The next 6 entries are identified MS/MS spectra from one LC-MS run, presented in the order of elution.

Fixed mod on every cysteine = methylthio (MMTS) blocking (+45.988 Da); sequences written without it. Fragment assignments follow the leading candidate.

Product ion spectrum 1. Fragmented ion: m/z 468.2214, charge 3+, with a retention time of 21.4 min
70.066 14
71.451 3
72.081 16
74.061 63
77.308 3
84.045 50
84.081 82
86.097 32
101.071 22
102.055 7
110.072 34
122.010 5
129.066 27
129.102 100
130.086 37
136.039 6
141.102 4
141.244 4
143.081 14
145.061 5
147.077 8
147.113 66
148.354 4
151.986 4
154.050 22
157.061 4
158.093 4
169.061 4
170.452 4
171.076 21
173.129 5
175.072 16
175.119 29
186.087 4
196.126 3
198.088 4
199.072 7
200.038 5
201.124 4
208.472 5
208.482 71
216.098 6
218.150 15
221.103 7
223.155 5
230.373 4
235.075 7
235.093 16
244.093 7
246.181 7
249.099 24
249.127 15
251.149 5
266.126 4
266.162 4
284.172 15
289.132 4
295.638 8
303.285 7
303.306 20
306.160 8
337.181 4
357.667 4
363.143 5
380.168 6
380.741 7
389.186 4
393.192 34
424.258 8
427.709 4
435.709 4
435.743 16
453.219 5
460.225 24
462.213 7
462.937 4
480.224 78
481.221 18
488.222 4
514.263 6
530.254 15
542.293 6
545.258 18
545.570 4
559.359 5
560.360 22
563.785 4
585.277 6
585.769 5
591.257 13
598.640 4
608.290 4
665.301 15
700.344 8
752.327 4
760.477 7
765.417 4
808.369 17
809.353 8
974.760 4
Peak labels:
74.061,a1
84.045,immonium Q-NH3
86.097,immonium L/I
101.071,immonium Q
110.072,immonium H
158.093,y1-NH3
175.119,y1
198.088,b2-H2O
199.072,b2-NH3
216.098,b2
289.132,y2-NH3
295.638,y5-H2O++
306.160,y2
380.168,internal NQH
389.186,b8-H2O++
393.192,y3
453.219,b9-H2O++
462.213,b9++
480.224,y4
481.221,b4
530.254,y10++
585.277,y11-H2O++
585.769,y11-NH3++
591.257,y5-NH3
608.290,y5
665.301,y6
752.327,y7
809.353,y8
Suggested sequence: TNQHLGSGQSSMR (prob. 99%)
Mods: none
Calculated monoisotopic mass: 1401.6419 Da
Share of listed intensity explained: 35%
Taxon: Mus musculus
Order not shown by the fragments: T1-N2

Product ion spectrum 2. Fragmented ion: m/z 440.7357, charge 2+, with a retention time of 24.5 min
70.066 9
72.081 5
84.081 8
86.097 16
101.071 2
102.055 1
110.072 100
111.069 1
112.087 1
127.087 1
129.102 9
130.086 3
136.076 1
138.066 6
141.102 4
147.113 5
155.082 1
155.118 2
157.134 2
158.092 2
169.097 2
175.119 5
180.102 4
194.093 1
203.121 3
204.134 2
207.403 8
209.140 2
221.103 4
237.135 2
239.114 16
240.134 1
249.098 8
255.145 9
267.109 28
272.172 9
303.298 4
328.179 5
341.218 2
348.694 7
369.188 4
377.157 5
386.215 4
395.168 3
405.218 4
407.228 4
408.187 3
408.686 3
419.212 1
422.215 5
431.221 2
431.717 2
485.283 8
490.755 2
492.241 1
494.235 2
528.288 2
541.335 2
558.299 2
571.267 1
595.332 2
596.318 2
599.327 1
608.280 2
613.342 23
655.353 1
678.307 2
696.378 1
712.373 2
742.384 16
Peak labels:
70.066,immonium P
112.087,immonium R-NH3
141.102,a2
158.092,y1-NH3
169.097,b2
175.119,y1
328.179,y7++
405.218,y9++
558.299,y6
655.353,y7
712.373,y8
Suggested sequence: APGPGSAPAR (prob. 85%)
Mods: none
Calculated monoisotopic mass: 879.4563 Da
Share of listed intensity explained: 9%
Order not shown by the fragments: G5-A9

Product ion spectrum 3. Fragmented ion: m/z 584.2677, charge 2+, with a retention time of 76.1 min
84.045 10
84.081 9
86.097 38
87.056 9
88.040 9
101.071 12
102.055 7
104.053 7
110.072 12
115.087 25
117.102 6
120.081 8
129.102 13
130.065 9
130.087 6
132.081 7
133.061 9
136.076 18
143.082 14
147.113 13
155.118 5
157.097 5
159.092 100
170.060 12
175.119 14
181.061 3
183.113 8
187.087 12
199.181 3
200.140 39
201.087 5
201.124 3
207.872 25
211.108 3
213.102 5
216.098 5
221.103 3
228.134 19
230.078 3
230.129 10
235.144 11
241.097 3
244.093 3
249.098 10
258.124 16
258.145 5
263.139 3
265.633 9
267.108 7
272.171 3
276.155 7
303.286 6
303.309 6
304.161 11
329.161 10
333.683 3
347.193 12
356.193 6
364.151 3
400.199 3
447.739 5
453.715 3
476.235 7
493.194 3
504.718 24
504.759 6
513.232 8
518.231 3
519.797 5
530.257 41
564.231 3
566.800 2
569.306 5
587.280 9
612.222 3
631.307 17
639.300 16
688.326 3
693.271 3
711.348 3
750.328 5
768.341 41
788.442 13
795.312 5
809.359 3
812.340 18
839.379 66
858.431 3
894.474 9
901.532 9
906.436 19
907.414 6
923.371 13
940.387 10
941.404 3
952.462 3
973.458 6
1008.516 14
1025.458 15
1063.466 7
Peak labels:
84.045,immonium E-H2O
84.081,immonium K-NH3
102.055,immonium E
115.087,a2
129.102,y1-H2O
130.087,y1-NH3
136.076,immonium Y
143.082,b2
147.113,y1
159.092,immonium W
258.145,y2-H2O
276.155,y2
329.161,b3
347.193,y3
364.151,internal AEY
400.199,b4
476.235,y4
493.194,internal AEYE
504.718,y8-NH3++
513.232,y8++
639.300,y5
750.328,y6-H2O
768.341,y6
839.379,y7
1025.458,y8
Suggested sequence: AAWAEYEAEK (prob. 99%)
Mods: none
Calculated monoisotopic mass: 1166.5244 Da
Share of listed intensity explained: 40%
Taxon: Mus musculus
Order not shown by the fragments: none

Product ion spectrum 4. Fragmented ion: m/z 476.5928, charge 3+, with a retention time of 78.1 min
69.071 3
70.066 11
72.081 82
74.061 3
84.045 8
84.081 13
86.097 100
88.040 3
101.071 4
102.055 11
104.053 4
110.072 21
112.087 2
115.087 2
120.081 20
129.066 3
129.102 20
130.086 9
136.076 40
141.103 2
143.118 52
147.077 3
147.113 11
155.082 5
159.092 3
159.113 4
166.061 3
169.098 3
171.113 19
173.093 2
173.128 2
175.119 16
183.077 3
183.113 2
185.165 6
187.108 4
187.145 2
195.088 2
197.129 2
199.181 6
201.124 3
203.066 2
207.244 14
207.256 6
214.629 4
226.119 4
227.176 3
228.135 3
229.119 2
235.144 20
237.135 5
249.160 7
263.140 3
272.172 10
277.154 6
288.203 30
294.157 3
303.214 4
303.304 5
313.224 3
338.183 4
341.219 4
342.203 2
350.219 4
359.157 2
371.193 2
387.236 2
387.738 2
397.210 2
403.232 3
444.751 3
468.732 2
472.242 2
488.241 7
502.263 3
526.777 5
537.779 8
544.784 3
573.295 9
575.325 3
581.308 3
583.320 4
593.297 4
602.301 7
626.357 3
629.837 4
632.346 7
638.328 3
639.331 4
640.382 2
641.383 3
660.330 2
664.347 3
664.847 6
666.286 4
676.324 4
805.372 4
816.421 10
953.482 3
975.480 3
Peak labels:
72.081,immonium V
84.045,immonium E-H2O
86.097,immonium L/I
88.040,immonium D
101.071,immonium Q
102.055,immonium E
110.072,immonium H
112.087,immonium R-NH3
136.076,immonium Y
175.119,y1
195.088,internal HG
201.124,internal DL-CO
228.135,internal VQ
229.119,internal DL
235.144,a2
237.135,internal VH
249.160,internal YI-CO
263.140,b2
277.154,internal YI
288.203,y2
294.157,internal VHG
350.219,internal IVH
403.232,y3
468.732,y8-NH3++
526.777,y9++
583.320,y10++
660.330,y5
664.847,y11++
816.421,y7
953.482,y8
Suggested sequence: VYIVHGVQEDLR (prob. 99%)
Mods: none
Calculated monoisotopic mass: 1426.7569 Da
Share of listed intensity explained: 51%
Taxon: Mus musculus
Order not shown by the fragments: G6-V7, Q8-E9
Probably mixed in: AVIGIGIEEEDRK (3+), giving y1 147.113, b2 171.113, y2 303.214, b4 341.219, y5 676.324, y6 805.372, y8 975.480

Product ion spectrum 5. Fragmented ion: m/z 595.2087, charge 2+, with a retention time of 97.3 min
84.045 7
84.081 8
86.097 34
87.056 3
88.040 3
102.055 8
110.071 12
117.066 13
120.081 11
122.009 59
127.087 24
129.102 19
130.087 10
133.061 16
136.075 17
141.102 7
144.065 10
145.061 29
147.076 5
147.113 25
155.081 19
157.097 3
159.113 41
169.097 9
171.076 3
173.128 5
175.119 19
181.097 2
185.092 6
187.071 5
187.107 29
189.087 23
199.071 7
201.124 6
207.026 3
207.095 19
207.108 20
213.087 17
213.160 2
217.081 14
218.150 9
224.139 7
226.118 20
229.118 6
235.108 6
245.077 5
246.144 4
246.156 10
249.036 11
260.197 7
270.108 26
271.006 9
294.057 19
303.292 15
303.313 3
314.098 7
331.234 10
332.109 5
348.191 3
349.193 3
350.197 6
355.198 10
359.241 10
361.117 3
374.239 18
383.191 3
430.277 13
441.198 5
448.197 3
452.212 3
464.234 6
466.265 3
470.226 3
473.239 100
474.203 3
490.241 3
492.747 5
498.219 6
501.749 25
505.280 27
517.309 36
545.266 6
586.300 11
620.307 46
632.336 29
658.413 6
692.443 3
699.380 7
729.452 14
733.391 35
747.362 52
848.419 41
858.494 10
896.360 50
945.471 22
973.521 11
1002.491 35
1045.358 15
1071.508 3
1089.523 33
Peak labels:
86.097,immonium L/I
88.040,immonium D
117.066,a2
145.061,b2
175.119,y1
246.156,y2
294.057,b3
359.241,y3
430.277,y4
517.309,y5
632.336,y6
747.362,y7
896.360,y8
1045.358,y9
Suggested sequence: SGCCDDSALAR (prob. 99%)
Mods: only the fixed ones
Calculated monoisotopic mass: 1188.4032 Da
Share of listed intensity explained: 23%
Taxon: Mus musculus
Order not shown by the fragments: S1-G2
Probably mixed in: VSGPDLDMNLK (2+), giving y1 147.113, b2 187.107, y2 260.197, y3 374.239, y4 505.280, y5 620.307, y6 733.391, y7 848.419, y8 945.471, y9 1002.491, y10 1089.523

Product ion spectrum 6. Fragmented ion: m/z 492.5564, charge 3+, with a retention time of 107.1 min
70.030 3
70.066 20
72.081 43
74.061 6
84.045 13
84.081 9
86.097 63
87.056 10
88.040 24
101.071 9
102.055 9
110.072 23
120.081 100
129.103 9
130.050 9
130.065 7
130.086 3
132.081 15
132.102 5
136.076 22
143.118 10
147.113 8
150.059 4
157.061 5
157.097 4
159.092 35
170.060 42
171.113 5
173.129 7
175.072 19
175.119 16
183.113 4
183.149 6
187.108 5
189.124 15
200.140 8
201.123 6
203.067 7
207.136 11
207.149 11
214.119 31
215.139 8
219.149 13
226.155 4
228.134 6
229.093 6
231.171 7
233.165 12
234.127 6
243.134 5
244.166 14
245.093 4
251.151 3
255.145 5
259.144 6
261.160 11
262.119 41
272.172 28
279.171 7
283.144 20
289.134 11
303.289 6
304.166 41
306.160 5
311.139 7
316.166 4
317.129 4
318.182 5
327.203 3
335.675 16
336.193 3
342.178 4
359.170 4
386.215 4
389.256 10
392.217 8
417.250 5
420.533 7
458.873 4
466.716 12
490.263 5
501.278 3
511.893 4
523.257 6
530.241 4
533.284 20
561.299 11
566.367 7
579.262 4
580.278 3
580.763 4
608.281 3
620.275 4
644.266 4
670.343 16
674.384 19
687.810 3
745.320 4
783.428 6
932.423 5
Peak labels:
70.066,immonium P
86.097,immonium L/I
87.056,immonium N
88.040,a1
110.072,immonium H
120.081,immonium F
175.072,a2
175.119,y1
203.067,b2
255.145,y2-NH3
272.172,y2
335.675,y5++
342.178,internal NNL
359.170,internal FNP
386.215,y3
392.217,y6++
466.716,y7++
523.257,y8++
533.284,y4
580.278,y9++
670.343,y5
783.428,y6
932.423,y7
Suggested sequence: DSNNLCLHFNPR (prob. 99%)
Mods: only the fixed ones
Calculated monoisotopic mass: 1474.6446 Da
Share of listed intensity explained: 36%
Taxon: Mus musculus
Order not shown by the fragments: D1-S2

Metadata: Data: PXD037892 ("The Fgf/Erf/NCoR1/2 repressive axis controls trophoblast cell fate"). Source species: Mus musculus. Sample details: strain: TSGFP trophoblast stem cell line; material: trophoblast stem cells; genotype: Tbl1x-3xFlag overexpression; treatment: PD0325901; dose: 3 µM; extract: anti-FLAG co-immunoprecipitation of nuclear extract, on-bead digest; method: Q Exactive HF. The digestion used trypsin. Fragmentation = HCD.